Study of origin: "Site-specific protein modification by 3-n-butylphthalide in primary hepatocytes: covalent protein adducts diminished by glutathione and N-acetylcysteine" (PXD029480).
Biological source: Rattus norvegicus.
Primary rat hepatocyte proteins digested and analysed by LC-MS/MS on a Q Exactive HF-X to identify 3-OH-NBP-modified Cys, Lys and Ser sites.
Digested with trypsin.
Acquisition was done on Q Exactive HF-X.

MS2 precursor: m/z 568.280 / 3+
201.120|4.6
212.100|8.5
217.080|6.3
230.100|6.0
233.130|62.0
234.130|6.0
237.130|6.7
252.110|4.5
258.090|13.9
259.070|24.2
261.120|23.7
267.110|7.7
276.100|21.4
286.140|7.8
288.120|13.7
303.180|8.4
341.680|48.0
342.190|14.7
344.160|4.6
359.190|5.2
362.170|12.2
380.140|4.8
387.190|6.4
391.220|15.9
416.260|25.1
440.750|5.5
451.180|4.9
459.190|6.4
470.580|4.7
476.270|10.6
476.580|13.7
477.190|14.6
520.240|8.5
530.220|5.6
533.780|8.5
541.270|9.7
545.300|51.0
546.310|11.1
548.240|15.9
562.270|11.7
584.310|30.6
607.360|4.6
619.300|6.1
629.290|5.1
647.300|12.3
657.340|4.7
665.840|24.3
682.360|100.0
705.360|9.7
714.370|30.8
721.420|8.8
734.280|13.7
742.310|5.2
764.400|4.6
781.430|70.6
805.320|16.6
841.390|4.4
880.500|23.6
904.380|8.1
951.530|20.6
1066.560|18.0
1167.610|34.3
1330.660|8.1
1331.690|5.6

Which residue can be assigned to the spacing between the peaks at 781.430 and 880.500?
The gap amounts to 99.070; the matching residue is valine (V) at residue mass 99.068.

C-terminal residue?
R, that is, arginine.

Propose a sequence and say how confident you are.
{"QM[Oxidation]PYTDAVVHEIQR": "very high, 99%"}

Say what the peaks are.
212.100 = b2-CH4SO; 217.080 = internal TD; 258.090 = b2-H2O; 259.070 = b2-NH3; 261.120 = internal PY; 267.110 = internal HE; 276.100 = b2; 286.140 = internal DAV; 288.120 = internal TDA; 303.180 = y2; 341.680 = y5++; 344.160 = internal PYT-H2O; 362.170 = internal PYT; 391.220 = y6++; 416.260 = y3; 440.750 = y7++; 451.180 = internal YTDA; 476.270 = y8++; 476.580 = y12+++; 533.780 = y9++; 545.300 = y4; 562.270 = precursor-H2O+++; 584.310 = y10++; 647.300 = internal PYTDAV; 657.340 = y11-NH3++; 665.840 = y11++; 682.360 = y5; 705.360 = y12-H2O++; 714.370 = y12++; 734.280 = b6-H2O; 764.400 = y6-NH3; 781.430 = y6; 805.320 = b7-H2O; 880.500 = y7; 904.380 = b8-H2O; 951.530 = y8; 1066.560 = y9; 1167.610 = y10; 1330.660 = y11